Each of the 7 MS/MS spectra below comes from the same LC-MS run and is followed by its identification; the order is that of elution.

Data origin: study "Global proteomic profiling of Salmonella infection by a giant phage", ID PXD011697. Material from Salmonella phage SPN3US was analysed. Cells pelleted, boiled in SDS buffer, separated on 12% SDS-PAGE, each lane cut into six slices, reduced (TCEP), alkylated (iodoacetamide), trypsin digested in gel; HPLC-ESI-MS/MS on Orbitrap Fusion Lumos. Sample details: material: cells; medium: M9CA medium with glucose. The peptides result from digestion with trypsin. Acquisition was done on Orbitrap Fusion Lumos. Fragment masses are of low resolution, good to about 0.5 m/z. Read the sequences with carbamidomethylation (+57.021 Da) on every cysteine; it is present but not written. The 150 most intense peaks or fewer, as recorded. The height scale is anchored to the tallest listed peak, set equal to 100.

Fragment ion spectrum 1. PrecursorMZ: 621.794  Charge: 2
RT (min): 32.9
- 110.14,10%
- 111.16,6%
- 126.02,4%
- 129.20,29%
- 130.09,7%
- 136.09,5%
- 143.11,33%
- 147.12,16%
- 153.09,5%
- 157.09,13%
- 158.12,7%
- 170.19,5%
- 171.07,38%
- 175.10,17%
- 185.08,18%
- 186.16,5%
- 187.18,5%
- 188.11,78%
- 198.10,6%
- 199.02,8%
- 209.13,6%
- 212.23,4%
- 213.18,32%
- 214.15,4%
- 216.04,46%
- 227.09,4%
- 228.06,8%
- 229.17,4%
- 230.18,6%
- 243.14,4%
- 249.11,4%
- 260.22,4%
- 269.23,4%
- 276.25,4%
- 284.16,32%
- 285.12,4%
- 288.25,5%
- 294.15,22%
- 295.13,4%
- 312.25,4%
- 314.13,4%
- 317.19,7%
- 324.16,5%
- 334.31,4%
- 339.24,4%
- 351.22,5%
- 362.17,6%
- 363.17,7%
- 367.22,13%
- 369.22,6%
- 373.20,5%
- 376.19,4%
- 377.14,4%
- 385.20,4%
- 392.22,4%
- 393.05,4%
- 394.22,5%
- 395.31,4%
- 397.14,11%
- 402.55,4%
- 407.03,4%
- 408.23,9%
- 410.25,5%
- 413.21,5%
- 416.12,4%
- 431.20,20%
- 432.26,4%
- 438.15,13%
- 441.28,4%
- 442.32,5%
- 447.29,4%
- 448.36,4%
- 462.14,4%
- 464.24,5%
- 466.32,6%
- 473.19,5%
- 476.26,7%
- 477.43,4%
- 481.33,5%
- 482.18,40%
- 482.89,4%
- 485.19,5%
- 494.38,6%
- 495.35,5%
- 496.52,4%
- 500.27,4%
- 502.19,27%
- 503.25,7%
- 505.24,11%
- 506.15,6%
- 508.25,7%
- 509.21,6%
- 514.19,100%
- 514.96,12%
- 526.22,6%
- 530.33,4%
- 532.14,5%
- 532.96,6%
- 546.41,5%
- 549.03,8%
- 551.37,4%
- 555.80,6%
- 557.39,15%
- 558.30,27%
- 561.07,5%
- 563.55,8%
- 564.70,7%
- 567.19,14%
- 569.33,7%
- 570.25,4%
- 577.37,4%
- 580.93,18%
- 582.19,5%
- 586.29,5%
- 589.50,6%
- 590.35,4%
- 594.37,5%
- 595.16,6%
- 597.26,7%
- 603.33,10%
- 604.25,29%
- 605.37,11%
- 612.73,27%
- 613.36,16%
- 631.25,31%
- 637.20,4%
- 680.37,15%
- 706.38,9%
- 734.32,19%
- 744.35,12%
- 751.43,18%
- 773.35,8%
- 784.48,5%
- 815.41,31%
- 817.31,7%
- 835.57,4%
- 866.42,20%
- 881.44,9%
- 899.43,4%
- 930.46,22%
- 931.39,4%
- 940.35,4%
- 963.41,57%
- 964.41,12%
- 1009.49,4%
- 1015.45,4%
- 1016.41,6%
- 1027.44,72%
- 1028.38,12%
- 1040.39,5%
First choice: NTPDALEAHM[+15.9949]K (prob. 0.99)
Intensity explained: 37%
Order taken from the database: N1-T2
Peaks accounted for: y(9)(2+) 514.19, a(2) 188.11, y(9) 1027.44, b(2) 216.04, b(5)-NH3 482.18, y(5) 631.25, y(7) 815.41, y(4) 502.19, precursor-H2O(2+) 612.73, y(8) 930.46, y(2) 294.15, y(3) 431.20, y(1) 147.12, y(6) 744.35, y(9)+i 1028.38, imm. H 110.14, y(7)(2+) 408.23, b(2)-NH3 199.02, y(4)+i 503.25, b(2)-H2O 198.10, b(6)-H2O 594.37, b(4)-H2O 410.25, y(3)-H2O 413.21, y(4)-NH3 485.19, y(3)+i 432.26, y(9)-H2O 1009.49

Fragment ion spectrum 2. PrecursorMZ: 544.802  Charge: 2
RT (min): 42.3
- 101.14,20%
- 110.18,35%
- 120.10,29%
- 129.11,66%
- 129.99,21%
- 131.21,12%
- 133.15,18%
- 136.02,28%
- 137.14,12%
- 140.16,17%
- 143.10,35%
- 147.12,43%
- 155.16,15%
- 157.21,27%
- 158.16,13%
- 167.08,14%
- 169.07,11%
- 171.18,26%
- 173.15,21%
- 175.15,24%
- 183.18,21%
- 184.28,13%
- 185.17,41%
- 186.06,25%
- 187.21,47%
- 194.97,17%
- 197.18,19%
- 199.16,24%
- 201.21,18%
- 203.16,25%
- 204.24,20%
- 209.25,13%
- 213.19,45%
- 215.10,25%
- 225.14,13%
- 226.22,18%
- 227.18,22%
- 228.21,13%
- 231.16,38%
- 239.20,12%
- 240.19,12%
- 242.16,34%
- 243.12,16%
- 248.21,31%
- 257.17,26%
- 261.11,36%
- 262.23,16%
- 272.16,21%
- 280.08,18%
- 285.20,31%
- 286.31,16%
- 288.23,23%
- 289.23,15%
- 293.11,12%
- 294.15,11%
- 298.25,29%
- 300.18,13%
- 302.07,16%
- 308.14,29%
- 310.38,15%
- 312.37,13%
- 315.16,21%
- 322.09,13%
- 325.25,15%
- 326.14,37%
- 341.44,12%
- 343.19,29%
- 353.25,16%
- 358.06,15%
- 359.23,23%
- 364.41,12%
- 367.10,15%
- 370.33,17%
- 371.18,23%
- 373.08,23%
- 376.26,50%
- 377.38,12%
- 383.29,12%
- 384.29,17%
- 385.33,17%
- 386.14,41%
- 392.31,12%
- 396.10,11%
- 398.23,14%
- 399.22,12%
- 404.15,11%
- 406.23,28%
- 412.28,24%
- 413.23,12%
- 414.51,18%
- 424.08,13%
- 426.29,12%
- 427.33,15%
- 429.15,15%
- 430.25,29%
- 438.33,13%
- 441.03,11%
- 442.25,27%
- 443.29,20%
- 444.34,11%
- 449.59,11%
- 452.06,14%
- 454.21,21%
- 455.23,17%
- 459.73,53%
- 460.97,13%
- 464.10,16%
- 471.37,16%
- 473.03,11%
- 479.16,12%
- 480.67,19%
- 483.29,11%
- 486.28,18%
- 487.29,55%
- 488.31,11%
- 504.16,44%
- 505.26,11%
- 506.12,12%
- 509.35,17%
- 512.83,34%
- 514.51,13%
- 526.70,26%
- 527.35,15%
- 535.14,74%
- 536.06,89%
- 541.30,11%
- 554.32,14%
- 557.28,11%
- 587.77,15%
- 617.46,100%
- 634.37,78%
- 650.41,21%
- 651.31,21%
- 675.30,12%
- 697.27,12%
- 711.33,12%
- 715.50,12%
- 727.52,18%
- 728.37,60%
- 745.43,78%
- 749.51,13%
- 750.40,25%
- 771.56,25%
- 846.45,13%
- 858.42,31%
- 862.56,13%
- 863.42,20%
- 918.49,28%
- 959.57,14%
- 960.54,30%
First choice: ETIQLQQTK (prob. 0.99)
Intensity explained: 22%
Source protein: Putative SMC domain-containing protein (SPN3US_0186, G5DES9)
Residues: 578-586
Order taken from the database: none
Peaks accounted for: y(5) 617.46, precursor-H2O(2+) 536.06, y(6) 745.43, y(1)-H2O 129.11, y(3) 376.26, b(2)-H2O 213.19, y(4) 504.16, y(1) 147.12, b(2) 231.16, b(3)-H2O 326.14, y(2) 248.21, y(7) 858.42, a(2) 203.16, y(3)-NH3 359.23, b(4)-H2O 454.21, y(8) 959.57, y(3)+i 377.38, y(4)+i 505.26

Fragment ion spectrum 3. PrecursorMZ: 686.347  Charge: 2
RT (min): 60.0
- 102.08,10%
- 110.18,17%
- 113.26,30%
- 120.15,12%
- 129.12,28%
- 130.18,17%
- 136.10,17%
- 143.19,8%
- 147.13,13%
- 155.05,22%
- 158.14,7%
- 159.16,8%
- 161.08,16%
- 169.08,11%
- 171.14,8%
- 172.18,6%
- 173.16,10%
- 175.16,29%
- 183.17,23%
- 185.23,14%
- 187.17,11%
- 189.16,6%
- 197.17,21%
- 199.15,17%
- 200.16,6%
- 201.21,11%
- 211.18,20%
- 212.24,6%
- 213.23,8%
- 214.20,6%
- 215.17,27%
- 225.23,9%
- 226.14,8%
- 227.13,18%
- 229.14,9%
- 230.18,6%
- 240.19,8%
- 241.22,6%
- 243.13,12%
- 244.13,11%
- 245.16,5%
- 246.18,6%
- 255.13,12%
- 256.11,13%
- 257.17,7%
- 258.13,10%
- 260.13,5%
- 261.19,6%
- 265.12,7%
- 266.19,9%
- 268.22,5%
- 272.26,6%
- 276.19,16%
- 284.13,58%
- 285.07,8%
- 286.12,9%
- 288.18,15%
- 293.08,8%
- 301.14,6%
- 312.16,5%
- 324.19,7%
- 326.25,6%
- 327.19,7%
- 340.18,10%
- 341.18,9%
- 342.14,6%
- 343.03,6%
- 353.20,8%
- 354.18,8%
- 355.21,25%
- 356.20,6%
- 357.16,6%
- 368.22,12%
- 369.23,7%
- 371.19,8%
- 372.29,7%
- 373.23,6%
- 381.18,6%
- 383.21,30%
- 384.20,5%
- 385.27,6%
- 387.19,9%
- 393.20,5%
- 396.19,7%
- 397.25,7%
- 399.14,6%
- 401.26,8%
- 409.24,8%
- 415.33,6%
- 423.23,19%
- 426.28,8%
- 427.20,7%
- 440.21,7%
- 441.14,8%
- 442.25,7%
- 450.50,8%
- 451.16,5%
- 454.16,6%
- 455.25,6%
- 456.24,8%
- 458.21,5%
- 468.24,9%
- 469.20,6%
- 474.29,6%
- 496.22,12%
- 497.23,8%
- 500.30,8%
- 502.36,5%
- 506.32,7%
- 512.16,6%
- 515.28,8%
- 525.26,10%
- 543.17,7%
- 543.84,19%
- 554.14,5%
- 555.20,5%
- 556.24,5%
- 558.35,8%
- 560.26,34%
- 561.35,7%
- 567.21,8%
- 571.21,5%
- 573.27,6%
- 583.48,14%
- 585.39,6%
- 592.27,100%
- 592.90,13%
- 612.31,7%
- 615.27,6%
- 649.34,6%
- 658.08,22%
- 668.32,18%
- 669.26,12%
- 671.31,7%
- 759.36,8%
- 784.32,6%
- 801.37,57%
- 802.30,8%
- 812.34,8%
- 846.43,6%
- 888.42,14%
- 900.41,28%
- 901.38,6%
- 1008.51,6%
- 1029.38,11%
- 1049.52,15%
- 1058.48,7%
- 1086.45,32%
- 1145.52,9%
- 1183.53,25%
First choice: GMPGEVLQHFTR (prob. 0.99)
Intensity explained: 28%
Order taken from the database: G1-M2, L7-Q8
Peaks accounted for: y(10)(2+) 592.27, y(6) 801.37, y(4) 560.26, y(9) 1086.45, y(1) 175.16, y(7) 900.41, y(10) 1183.53, y(9)(2+) 543.84, y(3) 423.23, a(2) 161.08, y(2) 276.19, imm. F 120.15, y(8) 1029.38, a(3) or y(2)-H2O 258.13, b(3) 286.12, y(6)(2+) 401.26, y(8)(2+) 515.28, y(6)+i 802.30, b(8) 812.34, y(5)-NH3 671.31, y(4)+i 561.35, b(4) 343.03, b(5)-H2O 454.16, y(7)+i 901.38, b(2) 189.16, b(6) 571.21

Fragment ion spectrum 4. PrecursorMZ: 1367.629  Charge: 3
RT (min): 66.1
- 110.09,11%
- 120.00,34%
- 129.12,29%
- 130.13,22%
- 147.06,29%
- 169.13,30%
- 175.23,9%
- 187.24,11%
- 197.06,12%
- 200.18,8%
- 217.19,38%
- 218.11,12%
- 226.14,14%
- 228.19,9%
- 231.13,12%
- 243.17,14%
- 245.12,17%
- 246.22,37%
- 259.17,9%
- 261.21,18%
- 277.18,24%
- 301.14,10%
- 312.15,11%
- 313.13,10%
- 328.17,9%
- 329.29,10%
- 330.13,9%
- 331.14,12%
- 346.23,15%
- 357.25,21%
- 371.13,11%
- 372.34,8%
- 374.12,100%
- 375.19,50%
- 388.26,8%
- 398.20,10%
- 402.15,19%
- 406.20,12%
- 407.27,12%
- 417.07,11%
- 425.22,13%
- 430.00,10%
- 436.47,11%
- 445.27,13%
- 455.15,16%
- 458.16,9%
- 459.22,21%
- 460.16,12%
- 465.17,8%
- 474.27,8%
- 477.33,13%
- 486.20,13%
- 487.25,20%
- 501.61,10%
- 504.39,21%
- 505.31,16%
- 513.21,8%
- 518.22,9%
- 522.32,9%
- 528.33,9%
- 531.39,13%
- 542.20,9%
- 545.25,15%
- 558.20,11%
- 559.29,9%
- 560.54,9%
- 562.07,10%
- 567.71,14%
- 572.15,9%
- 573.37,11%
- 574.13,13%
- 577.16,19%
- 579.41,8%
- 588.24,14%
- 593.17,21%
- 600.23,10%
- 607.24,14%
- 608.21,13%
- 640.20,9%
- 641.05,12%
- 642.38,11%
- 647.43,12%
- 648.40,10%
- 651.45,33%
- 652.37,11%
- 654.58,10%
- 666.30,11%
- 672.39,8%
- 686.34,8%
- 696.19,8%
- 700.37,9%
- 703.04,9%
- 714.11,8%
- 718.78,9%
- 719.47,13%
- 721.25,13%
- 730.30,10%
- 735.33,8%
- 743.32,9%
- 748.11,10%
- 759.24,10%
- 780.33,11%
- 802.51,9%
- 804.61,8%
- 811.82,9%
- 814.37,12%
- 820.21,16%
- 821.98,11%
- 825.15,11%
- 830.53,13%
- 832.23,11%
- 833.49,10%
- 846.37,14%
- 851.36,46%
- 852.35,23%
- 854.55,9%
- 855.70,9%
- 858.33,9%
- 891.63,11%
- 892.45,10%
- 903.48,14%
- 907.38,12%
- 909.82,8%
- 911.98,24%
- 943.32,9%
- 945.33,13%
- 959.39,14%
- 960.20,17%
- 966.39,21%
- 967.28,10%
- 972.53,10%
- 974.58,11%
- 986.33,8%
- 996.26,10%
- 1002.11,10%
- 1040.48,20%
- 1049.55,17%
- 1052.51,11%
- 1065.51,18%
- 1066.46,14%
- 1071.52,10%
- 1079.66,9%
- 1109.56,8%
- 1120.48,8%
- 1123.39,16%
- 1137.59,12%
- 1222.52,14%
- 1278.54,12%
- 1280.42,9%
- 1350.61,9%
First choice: LMEIAQQQHAQQQAGSADASANNAKDDDVVDAEFEEVK (prob. 0.90)
Intensity explained: 29%
Order taken from the database: L1-M2, Q8-Q11, Q12-V29, F34-E35
Peaks accounted for: b(3) 374.12, y(3) 375.19, y(7) 851.36, a(2) 217.19, y(2) 246.22, imm. F 120.00, y(5) 651.45, y(1) 147.06, y(1)-H2O 129.12, y(7)+i 852.35, y(8) 966.39, b(4) 487.25, y(9) 1065.51, b(2) 245.12, y(9)+i 1066.46, y(4)-H2O 486.20, b(7) 814.37, b(11) 1278.54, b(5) 558.20, y(6) 780.33, y(5)+i 652.37, imm. H 110.09, y(8)+i 967.28, y(2)-H2O 228.19, b(6) 686.34

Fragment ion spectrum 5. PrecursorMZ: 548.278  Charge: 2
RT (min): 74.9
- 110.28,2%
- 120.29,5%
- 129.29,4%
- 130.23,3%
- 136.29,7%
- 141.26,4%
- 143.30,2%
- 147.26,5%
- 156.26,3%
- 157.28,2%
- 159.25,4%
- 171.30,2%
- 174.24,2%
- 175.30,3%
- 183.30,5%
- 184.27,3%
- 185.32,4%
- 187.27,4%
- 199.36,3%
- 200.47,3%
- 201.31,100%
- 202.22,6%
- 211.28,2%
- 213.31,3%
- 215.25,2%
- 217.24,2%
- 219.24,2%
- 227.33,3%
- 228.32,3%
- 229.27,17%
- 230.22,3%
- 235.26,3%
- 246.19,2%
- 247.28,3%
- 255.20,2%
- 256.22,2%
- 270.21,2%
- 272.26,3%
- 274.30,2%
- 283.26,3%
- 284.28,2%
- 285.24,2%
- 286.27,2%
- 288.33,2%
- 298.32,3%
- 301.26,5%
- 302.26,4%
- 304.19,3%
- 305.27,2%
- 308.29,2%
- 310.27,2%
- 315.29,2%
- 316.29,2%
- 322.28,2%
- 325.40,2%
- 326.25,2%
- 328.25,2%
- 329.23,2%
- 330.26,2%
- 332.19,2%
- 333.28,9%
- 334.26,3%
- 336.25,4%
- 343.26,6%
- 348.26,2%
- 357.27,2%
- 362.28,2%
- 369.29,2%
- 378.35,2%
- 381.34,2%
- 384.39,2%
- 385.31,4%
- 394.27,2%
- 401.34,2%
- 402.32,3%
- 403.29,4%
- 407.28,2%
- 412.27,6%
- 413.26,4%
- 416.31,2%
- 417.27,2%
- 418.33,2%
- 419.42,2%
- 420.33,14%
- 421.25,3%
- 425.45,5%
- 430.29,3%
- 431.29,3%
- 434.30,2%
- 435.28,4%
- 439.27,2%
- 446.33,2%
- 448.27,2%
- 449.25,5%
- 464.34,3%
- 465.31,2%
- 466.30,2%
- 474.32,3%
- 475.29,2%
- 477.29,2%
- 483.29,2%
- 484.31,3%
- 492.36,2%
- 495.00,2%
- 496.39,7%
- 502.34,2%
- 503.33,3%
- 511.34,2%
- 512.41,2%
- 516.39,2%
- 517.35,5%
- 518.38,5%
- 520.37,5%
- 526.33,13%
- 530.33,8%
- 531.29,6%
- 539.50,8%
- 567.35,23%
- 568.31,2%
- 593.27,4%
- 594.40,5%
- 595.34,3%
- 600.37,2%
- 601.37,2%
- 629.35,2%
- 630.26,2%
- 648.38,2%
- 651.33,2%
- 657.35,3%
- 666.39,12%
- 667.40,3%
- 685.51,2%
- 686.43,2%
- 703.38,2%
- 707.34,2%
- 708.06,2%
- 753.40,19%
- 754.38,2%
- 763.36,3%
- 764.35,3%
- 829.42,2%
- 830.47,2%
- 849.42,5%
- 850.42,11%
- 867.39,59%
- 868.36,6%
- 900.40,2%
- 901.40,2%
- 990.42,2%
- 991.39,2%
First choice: DINSVFSWK (prob. 0.99)
Intensity explained: 48%
Order taken from the database: D1-I2
Peaks accounted for: a(2) 201.31, y(7) 867.39, y(4) 567.35, y(6) 753.40, b(2) 229.27, y(3) 420.33, y(5) 666.39, y(7)-NH3 850.42, y(2) 333.28, precursor-H2O(2+) 539.50, y(7)+i 868.36, b(3) 343.26, b(4)-H2O 412.27, y(1) 147.26, imm. W 159.25, y(3)-NH3 403.29, y(3)+i 421.25, b(4) 430.29, b(7) 763.36, y(5)+i 667.40, y(2)-NH3 316.29, b(5)-H2O 511.34, b(2)-H2O 211.28, y(4)+i 568.31, y(6)+i 754.38

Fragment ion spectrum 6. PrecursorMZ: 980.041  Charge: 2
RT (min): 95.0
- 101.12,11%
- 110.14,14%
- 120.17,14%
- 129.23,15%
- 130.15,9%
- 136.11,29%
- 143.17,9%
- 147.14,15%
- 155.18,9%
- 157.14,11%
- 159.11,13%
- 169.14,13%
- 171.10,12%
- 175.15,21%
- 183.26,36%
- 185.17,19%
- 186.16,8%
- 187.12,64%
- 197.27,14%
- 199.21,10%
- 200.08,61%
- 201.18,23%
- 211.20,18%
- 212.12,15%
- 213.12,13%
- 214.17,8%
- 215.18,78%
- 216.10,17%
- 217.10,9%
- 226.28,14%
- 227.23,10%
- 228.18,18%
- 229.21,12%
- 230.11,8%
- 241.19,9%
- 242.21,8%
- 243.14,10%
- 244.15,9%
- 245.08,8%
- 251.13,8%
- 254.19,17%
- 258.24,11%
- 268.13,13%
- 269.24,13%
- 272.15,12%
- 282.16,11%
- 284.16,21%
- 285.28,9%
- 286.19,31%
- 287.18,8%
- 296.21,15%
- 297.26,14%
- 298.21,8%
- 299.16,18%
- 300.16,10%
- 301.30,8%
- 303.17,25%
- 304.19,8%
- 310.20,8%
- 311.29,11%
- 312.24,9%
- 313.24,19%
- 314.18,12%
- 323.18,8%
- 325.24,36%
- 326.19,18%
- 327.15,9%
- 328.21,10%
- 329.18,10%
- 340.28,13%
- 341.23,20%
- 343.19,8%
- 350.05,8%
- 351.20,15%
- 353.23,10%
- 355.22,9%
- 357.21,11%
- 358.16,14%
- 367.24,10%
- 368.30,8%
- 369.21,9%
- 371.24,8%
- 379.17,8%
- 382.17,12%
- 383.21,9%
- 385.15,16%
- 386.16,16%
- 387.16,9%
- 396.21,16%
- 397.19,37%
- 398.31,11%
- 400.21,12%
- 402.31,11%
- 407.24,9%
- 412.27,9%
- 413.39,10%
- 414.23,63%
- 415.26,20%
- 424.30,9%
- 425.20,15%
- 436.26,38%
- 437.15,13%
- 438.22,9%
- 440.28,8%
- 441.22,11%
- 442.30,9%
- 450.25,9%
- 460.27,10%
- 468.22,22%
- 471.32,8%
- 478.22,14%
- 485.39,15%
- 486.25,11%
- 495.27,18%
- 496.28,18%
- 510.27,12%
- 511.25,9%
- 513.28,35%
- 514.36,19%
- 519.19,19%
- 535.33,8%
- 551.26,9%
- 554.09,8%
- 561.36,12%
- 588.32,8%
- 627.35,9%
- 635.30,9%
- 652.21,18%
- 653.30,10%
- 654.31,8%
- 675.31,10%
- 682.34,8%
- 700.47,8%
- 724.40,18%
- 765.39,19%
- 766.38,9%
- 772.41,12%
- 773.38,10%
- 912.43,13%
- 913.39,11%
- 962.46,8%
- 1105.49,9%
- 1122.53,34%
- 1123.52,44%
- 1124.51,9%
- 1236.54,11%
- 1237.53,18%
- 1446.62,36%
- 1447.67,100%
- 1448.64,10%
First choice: TLAQVPINPLFITDFNR (prob. 0.99)
Intensity explained: 29%
Order taken from the database: T1-L2, P6-N8, P9-L10, F15-N16
Peaks accounted for: b(2) 215.18, a(2) 187.12, b(4) 414.23, y(3) 436.26, b(4)-NH3 397.19, y(12) 1446.62, b(5) 513.28, y(9) 1122.53, b(3) 286.19, y(1) 175.15, b(4)+i 415.26, y(6) 765.39, b(5)-NH3 496.28, y(5) 652.21, b(5)-H2O 495.27, b(4)-H2O 396.21, imm. F 120.17, y(3)+i 437.15, y(7) 912.43, b(3)-H2O 268.13, y(2)-NH3 272.15, y(1)-H2O 157.14, a(3) 258.24, b(4)-NH3+i 398.31, y(4) 551.26, y(6)+i 766.38, y(5)-NH3 635.30

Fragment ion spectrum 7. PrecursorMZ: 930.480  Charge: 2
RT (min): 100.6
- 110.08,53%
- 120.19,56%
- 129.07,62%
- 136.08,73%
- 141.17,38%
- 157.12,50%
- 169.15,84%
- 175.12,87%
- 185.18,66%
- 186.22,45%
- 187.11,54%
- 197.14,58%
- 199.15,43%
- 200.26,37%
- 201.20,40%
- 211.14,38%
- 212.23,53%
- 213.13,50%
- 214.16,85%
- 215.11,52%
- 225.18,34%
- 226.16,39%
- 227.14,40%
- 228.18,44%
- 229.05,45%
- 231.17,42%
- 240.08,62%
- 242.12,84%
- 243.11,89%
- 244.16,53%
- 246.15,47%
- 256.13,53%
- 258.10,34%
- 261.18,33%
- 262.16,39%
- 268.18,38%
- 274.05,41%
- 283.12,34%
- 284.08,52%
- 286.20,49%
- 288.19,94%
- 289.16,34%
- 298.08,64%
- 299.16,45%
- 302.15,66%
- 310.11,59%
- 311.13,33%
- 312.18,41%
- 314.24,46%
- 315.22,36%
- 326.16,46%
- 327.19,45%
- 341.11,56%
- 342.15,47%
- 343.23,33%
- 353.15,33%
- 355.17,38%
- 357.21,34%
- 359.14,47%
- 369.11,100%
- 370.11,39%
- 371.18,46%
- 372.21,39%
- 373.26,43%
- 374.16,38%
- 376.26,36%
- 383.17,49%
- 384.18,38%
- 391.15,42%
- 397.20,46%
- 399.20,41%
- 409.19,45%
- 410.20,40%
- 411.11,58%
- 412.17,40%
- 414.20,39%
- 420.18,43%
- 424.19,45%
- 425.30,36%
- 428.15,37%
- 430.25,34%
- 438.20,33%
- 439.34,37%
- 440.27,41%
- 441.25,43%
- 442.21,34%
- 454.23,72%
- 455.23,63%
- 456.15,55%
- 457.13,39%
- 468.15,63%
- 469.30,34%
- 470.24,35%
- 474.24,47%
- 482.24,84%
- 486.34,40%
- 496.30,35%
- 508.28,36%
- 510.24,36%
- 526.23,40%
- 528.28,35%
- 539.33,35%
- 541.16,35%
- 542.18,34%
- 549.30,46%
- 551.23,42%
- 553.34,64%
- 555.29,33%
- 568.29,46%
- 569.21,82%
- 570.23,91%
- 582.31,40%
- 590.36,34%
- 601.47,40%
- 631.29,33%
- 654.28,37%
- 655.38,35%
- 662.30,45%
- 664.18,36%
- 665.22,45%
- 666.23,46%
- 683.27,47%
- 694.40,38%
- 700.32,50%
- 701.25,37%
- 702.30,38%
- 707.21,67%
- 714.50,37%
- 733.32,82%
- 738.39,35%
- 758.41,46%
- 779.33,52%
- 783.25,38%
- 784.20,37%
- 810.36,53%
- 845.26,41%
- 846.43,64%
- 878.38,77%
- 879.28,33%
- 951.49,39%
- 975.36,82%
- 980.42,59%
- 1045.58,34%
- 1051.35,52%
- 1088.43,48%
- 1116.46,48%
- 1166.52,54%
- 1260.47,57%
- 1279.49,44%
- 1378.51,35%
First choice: APAEIVLDAGIGETFNSR (prob. 0.90)
Intensity explained: 12%
Order taken from the database: A1-P2, D8-A9, G10-I11, G12-F15
Peaks accounted for: b(4) 369.11, y(1) 175.12, b(5) 482.24, b(2) 169.15, b(3) 240.08, y(9) 980.42, imm. F 120.19, y(11) 1166.52, y(7) 810.36, y(1)-H2O 157.12, y(12) 1279.49, y(2) 262.16, b(7) 694.40, a(2) 141.17, y(3) 376.26